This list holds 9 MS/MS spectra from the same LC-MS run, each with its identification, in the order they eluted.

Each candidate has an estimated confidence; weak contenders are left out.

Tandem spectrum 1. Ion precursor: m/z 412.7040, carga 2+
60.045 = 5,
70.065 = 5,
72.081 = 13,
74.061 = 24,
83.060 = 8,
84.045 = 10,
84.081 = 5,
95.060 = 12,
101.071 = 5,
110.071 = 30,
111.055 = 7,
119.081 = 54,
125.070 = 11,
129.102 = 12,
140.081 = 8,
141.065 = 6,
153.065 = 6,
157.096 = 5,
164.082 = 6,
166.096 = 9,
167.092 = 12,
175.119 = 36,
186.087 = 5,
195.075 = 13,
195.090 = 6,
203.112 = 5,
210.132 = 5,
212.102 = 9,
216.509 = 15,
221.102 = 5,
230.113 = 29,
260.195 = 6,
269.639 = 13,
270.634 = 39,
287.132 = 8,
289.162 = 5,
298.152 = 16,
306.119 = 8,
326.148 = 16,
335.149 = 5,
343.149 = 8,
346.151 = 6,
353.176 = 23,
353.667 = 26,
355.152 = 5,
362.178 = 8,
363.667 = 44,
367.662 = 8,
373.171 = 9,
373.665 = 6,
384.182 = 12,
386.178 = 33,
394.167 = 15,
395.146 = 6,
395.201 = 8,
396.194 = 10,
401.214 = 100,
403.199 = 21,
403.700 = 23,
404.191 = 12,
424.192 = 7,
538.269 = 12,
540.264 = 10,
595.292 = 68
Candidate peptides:
#1 TQGHPER [0.99]
Molecular formula: C33H53N13O12; Mass error: -0.3 ppm; Protein's organism: Mus musculus
Peak annotations:
y1	175.12
y3	401.21
y4	538.27
y4(2+)	269.64
y5	595.29
y5(2+)	298.15
y6(2+)	362.18
b2	230.11
b3	287.13
b4	424.19
y3-NH3	384.18
y6-H2O(2+)	353.18
y6-NH3(2+)	353.67
b2-H2O	212.10
a1	74.06
p-H2O(2+)	403.70
p-NH3(2+)	404.19
int QG	186.09
immonium P	70.07
immonium E-H2O	84.05
immonium Q	101.07
immonium H	110.07

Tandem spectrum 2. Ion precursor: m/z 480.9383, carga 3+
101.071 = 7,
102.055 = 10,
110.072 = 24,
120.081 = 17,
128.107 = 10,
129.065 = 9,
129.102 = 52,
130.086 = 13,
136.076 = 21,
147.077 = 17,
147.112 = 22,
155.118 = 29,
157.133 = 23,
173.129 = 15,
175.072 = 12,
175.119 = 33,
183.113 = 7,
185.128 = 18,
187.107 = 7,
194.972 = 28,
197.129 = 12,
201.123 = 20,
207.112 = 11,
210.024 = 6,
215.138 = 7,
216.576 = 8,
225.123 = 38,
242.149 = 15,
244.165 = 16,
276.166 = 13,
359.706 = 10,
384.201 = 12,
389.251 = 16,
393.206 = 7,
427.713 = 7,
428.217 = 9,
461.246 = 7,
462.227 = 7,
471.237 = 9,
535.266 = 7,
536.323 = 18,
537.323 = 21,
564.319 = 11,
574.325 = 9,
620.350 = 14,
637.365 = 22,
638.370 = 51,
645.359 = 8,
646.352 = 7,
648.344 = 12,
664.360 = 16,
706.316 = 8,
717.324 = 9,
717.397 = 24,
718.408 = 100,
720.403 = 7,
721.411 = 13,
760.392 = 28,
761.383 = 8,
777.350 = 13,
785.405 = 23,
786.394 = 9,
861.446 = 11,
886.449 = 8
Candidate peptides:
#1 LAELKTHIC(+57.02)VTR [0.99]
Molecular formula: C62H109N19O18S; Mass error: +0.8 ppm; Protein's organism: Mus musculus
Peak annotations:
y1	175.12
y2	276.17
y4	535.27
y5	648.34
y6	785.41
y6(2+)	393.21
y7	886.45
y9(2+)	564.32
y11(2+)	664.36
b2	185.13
y6-H2O(2+)	384.20
a2	157.13
immonium E	102.06
immonium H	110.07

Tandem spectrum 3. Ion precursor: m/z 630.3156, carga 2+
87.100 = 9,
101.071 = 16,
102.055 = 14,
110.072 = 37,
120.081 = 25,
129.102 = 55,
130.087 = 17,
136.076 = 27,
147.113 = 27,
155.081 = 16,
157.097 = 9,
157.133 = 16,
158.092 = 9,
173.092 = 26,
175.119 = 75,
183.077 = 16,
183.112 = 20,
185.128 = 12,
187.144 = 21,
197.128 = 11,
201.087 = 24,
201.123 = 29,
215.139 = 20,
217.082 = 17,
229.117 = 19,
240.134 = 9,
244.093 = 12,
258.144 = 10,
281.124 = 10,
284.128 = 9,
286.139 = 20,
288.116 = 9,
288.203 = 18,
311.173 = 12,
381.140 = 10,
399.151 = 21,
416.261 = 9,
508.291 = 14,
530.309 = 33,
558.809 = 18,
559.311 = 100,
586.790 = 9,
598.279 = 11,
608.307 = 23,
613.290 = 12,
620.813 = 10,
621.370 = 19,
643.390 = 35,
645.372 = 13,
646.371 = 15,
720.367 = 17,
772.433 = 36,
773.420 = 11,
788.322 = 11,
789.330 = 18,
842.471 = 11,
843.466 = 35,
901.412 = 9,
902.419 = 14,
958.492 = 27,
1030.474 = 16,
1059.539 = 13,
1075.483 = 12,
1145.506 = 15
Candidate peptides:
#1 EATDAELNQLR [0.99]
Molecular formula: C51H86N16O21; Mass error: +1.0 ppm; Protein's organism: Mus musculus
Peak annotations:
y1	175.12
y2	288.20
y3	416.26
y4	530.31
y5	643.39
y6	772.43
y7	843.47
y8	958.49
y9	1059.54
b2	201.09
y1-NH3	158.09
b2-H2O	183.08
b3-H2O	284.13
b4-H2O	399.15
a1	102.06
a2	173.09
int ATD	288.12
immonium Q	101.07

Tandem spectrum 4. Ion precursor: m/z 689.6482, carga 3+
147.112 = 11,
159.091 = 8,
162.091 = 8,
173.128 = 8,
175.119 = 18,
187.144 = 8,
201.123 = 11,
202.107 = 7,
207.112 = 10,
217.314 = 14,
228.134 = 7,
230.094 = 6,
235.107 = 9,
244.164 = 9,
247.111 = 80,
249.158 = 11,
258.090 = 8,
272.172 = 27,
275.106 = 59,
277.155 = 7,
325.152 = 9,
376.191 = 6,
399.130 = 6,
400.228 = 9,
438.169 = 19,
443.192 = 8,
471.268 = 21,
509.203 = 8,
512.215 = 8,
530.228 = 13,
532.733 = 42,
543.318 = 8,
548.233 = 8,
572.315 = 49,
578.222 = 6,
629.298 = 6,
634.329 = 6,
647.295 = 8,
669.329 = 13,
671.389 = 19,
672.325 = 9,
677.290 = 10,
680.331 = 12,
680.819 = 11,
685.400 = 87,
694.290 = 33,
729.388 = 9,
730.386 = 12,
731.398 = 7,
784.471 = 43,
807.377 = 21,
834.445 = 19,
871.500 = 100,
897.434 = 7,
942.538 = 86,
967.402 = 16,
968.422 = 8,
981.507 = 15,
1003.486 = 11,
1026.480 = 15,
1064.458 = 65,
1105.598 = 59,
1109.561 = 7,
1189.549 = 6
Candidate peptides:
#1 EAM(+15.99)SLVENLPC(+57.02)ISC(+57.02)ASNR [0.90]
Molecular formula: C82H139N25O31S3; Mass error: -0.2 ppm
Peak annotations:
y1	175.12
y3	376.19
y6	694.29
y7	807.38
y8	967.40
y9	1064.46
y9(2+)	532.73
b5	548.23
b6	647.30
b9	1003.49
b5-H2O	530.23
b6-H2O	629.30

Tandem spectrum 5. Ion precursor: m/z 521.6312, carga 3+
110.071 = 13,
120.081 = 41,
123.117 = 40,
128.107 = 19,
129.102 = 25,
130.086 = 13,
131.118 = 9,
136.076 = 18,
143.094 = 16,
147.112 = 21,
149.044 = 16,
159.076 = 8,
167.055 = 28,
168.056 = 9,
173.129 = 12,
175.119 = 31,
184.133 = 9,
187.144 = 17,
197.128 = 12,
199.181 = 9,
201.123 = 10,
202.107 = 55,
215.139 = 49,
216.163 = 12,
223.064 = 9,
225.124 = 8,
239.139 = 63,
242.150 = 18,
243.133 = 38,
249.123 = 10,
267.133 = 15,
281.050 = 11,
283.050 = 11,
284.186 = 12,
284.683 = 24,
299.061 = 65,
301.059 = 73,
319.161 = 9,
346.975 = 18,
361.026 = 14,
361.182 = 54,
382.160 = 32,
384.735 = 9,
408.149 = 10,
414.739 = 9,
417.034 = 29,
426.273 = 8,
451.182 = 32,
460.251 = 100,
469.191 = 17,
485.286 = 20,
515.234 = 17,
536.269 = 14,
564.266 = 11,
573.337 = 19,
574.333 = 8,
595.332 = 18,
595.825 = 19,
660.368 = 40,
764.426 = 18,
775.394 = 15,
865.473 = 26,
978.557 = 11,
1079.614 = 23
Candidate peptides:
#1 IEIQTLTGLFKGDK [0.99]
Molecular formula: C71H119N17O22; Mass error: +0.1 ppm; Protein's organism: Mus musculus
Peak annotations:
y1	147.11
y3	319.16
y7	764.43
y8	865.47
y9	978.56
y10	1079.61
b2	243.13
y1-H2O	129.10
y1-NH3	130.09
y11-H2O(2+)	595.33
y11-NH3(2+)	595.83
b2-H2O	225.12
a2	215.14
immonium F	120.08

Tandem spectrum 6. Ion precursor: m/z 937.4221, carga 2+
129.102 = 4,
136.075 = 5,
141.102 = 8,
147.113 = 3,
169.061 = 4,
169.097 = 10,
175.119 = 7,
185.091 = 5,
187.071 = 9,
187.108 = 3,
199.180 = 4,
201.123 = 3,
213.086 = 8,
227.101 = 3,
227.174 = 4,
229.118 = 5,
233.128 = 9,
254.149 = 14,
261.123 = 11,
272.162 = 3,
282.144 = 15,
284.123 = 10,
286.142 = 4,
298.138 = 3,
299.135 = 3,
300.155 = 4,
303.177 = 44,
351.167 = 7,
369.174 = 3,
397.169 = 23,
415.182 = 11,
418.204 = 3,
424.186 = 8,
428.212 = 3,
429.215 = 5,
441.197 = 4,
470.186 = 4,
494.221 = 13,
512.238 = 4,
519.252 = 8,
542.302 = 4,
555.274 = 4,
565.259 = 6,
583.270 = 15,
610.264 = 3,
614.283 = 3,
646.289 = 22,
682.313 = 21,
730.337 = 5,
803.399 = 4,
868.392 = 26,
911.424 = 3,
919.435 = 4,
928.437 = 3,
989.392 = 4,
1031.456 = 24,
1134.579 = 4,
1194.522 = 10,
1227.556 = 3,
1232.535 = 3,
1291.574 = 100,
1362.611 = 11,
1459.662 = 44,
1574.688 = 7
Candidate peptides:
#1 EGIDPAPYYWYTDQR [0.99]
Molecular formula: C87H116N20O27; Mass error: -1.2 ppm; Protein's organism: Mus musculus
Peak annotations:
y1	175.12
y2	303.18
y3	418.20
y4	519.25
y5	682.31
y6	868.39
y7	1031.46
y8	1194.52
y9	1291.57
y9(2+)	646.29
y10	1362.61
y11	1459.66
y11(2+)	730.34
y12	1574.69
b2	187.07
b3	300.16
b4	415.18
b5	512.24
b6	583.27
b2-H2O	169.06
b3-H2O	282.14
b4-H2O	397.17
b5-H2O	494.22
b6-H2O	565.26
a3	272.16
a6	555.27
int PA-CO	141.10
int PA	169.10
int DP-CO	185.09
int ID-CO	201.12
int DP	213.09
int ID	229.12
int PY-CO	233.13
int PY	261.12
int DPA	284.12
int PYY	424.19
int PAPY	429.22
int PYYW	610.26
immonium Y	136.08

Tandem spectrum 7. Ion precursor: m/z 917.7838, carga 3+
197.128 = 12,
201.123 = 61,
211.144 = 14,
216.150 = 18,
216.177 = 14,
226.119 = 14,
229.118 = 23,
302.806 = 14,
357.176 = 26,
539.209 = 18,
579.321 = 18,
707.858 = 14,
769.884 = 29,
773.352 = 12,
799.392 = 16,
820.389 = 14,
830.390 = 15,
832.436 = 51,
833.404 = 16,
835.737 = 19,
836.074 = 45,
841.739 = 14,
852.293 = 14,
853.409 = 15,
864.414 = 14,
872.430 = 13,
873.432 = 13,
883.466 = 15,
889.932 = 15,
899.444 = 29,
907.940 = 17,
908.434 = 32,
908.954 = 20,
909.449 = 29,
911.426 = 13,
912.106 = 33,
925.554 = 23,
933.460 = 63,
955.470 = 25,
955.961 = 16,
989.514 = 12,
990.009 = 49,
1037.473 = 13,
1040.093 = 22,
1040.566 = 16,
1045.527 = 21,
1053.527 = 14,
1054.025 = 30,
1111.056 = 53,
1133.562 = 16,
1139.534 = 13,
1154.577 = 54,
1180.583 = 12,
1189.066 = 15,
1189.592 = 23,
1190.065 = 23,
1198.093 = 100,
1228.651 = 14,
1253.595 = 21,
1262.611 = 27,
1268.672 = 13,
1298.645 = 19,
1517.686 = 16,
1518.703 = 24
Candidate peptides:
#1 DLQSSNQLSDHISSLFREDQIYR [0.90]
Molecular formula: C117H183N35O42; Mass error: +1.3 ppm; Protein's organism: Mus musculus
Peak annotations:
y4	579.32
y13(2+)	832.44
y14(2+)	889.93
y15(2+)	933.46
y16(2+)	990.01
y17(2+)	1054.03
y18(2+)	1111.06
y19(2+)	1154.58
y20(2+)	1198.09
b2	229.12
b3	357.18
b7	773.35
y17-NH3(2+)	1045.53
y20-H2O(2+)	1189.07
y20-NH3(2+)	1189.59
y21-NH3(2+)	1253.60
b17-H2O(2+)	955.96
a2	201.12
p-NH3(3+)	912.11

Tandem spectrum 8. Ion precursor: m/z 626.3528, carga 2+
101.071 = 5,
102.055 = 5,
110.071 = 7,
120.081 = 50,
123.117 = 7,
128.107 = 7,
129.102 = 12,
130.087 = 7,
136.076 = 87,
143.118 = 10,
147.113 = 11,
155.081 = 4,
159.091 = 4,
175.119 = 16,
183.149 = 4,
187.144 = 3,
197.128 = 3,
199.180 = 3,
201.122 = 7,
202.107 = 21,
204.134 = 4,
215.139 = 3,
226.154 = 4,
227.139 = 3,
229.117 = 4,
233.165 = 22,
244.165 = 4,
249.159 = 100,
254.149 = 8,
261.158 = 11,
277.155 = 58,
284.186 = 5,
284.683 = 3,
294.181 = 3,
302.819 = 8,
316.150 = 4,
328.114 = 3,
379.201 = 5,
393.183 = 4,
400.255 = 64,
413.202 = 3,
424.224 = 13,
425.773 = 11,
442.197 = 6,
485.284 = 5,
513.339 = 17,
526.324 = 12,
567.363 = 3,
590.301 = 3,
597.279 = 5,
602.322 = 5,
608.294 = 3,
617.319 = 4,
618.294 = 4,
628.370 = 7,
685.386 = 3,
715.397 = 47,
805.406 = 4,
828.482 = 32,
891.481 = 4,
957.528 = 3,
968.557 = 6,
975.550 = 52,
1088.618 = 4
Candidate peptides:
#1 YLFLSDLPGVK [0.99]
Molecular formula: C61H94N12O16; Mass error: -0.0 ppm; Protein's organism: Mus musculus
Peak annotations:
y1	147.11
y4	400.26
y5	513.34
y6	628.37
y7	715.40
y8	828.48
y9	975.55
b2	277.16
b3	424.22
y1-H2O	129.10
y1-NH3	130.09
a2	249.16
int PG	155.08
int LS	201.12
int DL	229.12
int LF-CO	233.17
int PGV	254.15
int LF	261.16
int LSD	316.15
int SDLP	413.20
immonium F	120.08
immonium Y	136.08

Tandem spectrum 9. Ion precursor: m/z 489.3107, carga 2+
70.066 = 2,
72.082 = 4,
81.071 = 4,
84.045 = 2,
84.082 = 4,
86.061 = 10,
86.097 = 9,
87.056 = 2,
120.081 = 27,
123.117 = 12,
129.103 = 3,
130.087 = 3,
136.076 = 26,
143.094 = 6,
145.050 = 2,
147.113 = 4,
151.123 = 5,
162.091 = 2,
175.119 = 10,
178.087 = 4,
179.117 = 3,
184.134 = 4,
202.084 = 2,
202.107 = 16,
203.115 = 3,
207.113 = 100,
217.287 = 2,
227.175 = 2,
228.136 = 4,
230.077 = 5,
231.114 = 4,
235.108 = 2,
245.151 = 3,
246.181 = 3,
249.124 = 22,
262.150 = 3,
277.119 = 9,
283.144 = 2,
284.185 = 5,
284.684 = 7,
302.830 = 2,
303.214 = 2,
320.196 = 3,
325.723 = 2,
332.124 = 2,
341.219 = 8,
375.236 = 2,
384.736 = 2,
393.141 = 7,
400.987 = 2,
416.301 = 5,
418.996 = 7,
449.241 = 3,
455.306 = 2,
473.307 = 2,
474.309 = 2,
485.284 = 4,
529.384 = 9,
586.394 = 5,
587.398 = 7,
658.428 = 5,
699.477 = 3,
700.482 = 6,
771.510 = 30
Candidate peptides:
#1 VSYVLLRK [0.90]
Molecular formula: C46H80N12O11; Mass error: -0.1 ppm; Protein's organism: Mus musculus
Peak annotations:
y1	147.11
y2	303.21
y3	416.30
y4	529.38
b4	449.24
y1-H2O	129.10
y1-NH3	130.09
immonium V	72.08
immonium K-NH3	84.08
immonium L/I	86.10
immonium Y	136.08

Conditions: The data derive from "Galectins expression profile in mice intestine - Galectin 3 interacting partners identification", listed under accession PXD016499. Sample from Mus musculus. Experimental condition: strain: C57BL/6; material: jejunum enterocytes. The proteins had been digested by trypsin. Tandem mass spectra were obtained by HCD.